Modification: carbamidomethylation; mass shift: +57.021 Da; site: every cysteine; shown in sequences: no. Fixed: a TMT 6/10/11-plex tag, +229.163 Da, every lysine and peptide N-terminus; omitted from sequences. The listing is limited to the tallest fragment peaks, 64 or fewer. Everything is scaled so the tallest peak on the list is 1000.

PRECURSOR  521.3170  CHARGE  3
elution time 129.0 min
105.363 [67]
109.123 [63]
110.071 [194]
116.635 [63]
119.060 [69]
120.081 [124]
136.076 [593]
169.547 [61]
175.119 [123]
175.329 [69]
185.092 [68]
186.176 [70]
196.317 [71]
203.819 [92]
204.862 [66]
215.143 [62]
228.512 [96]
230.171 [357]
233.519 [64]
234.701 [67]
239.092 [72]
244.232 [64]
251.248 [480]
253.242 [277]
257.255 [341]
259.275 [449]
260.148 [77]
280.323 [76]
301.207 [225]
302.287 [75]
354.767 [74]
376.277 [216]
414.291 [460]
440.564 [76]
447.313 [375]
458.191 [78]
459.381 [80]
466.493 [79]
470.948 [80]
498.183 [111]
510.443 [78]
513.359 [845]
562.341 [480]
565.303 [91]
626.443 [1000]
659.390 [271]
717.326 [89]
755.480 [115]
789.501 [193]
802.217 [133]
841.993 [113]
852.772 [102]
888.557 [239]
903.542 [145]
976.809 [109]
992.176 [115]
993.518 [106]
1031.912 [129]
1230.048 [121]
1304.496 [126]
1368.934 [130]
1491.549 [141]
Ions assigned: 626.443 is b4, 513.359 is b3, 136.076 is Imm-Y, 562.341 is y3, 414.291 is b2, 447.313 is y2, 230.171 is cleaved tag, 659.390 is y4, 301.207 is b1, 376.277 is y1, 789.501 is b5, 903.542 is b6
Leading candidate: AIVLYNPDAK, very high
Modifications: only the fixed ones
Mass error: +0.7 ppm
Backbone bonds with an ion: 9 of 9
Species: Mytilus galloprovincialis
Stretches of unproven order: none

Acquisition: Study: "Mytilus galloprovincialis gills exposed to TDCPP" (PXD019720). The biological material was derived from Mytilus galloprovincialis. Recorded for this sample: run type: fraction series; material: gills; mixed conditions: control, solvent control (acetone) and TDCPP 10 µg/L at 7 and 28 days; extract: high pH reversed-phase peptide fraction; fraction: fraction 6. Peptides were produced with trypsin as the protease. The instrument used was LTQ Orbitrap Elite.